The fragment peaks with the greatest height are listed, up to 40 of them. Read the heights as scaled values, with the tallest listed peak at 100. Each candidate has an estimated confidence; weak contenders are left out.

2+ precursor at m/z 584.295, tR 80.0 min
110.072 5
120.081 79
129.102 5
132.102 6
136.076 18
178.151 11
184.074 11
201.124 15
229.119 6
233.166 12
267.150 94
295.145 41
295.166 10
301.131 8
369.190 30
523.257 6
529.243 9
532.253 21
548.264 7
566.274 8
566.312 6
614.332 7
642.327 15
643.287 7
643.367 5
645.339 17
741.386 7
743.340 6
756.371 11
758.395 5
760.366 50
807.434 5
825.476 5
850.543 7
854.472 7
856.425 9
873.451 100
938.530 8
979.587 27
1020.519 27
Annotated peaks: y3 = 369.190, y4 = 532.253, y5 = 645.339, y6 = 760.366, y7 = 873.451, y8 = 1020.519, b2 = 295.145, b4 = 523.257, y6-NH3 = 743.340, y7-NH3 = 856.425, a2 = 267.150, int. LD-CO = 201.124, int. LD = 229.119, int. YH = 301.131, int. DIYH = 529.243, imm. H = 110.072, imm. F = 120.081, imm. Y = 136.076
First choice: FFLDIYHNV
Conf.: 99%
Next best: n/a
Monoisotopic mass: 1166.5760 Da; Explained intensity: 74%

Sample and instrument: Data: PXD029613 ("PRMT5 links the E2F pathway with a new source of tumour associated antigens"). Biological source: Homo sapiens. The sample: strain: HCT116; material: colon cancer cells. Enzyme field: none; sample not digested. The spectra were recorded on Orbitrap Fusion Lumos.